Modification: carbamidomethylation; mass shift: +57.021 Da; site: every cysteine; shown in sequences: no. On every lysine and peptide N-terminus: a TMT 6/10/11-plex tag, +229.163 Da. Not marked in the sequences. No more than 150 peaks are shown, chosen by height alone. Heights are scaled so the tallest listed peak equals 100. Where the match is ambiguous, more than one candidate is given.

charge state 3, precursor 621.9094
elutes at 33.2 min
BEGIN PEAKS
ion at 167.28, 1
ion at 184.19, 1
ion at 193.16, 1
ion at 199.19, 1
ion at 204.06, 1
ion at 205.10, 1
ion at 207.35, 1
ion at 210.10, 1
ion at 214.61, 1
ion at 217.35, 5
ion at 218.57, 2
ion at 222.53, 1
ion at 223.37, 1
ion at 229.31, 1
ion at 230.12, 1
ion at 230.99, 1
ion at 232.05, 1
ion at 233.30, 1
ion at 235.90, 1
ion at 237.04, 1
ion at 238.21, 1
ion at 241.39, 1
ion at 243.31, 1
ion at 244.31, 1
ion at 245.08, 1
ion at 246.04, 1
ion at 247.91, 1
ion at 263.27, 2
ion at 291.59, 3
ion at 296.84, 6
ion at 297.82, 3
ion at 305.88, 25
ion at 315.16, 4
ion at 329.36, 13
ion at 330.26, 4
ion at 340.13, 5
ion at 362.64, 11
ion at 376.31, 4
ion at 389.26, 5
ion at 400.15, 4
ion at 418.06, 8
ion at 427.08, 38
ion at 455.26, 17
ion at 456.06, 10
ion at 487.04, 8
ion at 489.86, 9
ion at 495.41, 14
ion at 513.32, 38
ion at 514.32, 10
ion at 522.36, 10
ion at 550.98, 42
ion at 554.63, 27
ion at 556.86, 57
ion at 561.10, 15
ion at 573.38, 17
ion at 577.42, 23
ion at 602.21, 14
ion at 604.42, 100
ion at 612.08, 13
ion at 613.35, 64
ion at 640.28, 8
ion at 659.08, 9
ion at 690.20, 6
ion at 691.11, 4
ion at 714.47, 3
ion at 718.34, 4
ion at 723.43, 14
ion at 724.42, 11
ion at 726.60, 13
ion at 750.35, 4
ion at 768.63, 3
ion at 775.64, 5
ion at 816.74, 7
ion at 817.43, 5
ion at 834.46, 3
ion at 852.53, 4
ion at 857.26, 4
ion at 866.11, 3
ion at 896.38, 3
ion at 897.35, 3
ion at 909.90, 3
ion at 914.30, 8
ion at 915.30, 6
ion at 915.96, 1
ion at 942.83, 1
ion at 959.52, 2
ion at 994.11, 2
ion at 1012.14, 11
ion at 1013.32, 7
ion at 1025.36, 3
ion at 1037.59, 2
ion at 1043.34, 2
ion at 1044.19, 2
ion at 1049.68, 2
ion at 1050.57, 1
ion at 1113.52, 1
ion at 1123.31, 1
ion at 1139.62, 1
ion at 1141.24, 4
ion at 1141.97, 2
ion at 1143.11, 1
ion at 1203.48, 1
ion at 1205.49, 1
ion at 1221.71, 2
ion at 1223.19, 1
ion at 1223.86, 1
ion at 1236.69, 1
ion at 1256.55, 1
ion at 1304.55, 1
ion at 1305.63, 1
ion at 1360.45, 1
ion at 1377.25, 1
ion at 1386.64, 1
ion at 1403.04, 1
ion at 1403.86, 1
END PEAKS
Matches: {"VPSPLEGS[+79.9663]EGDGDT[+79.9663]D": 0.99}
Chemical formula: C67[13C]4H113N16[15N]O37P2
Precursor error: +0.0 ppm
Bonds covered: 11 of 14
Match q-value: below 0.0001
Species: Homo sapiens
Residues whose order the peaks leave open: P2-S3, S8-E9, G12-D13
Fragment matches:
305.88 b4(2+)
315.16 y2
329.36 b1
389.26 y4-H3PO4
427.08 b6(2+)
455.26 b7(2+)
487.04 y4
489.86 b8-H3PO4(2+)
495.41 b3-H2O
513.32 b3
514.32 b3+i
554.63 b9-H3PO4(2+)
561.10 y6-H3PO4
602.21 y5
640.28 b11-H3PO4(2+)
659.08 y6
690.20 y7-H3PO4
691.11 y7-H3PO4+i
723.43 b5
726.60 b13-H3PO4(2+)
834.46 b6-H2O
852.53 b6
857.26 y8-H3PO4
866.11 b14(2+)
914.30 y9-H3PO4
915.30 y9-H3PO4+i
1012.14 y9
1013.32 y9+i
1043.34 y10-H3PO4
1044.19 y10-H3PO4+i
1141.24 y10

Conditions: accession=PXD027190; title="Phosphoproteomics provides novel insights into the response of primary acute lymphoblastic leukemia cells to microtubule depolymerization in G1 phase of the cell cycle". The sample analysed here came from Homo sapiens. Recorded for this sample: strain: ALL-5 primary acute lymphoblastic leukemia cells; material: cells (G1 phase, elutriated); health: acute lymphoblastic leukemia; medium: Iscove's Modified Dulbecco's Medium with supplements; extract: phosphopeptide enriched (TiO2 and Fe-NTA). Proteins were subjected to digestion with trypsin. Acquisition was done on Orbitrap Fusion Lumos. Fragments were measured at unit resolution, so match them within 0.5 m/z.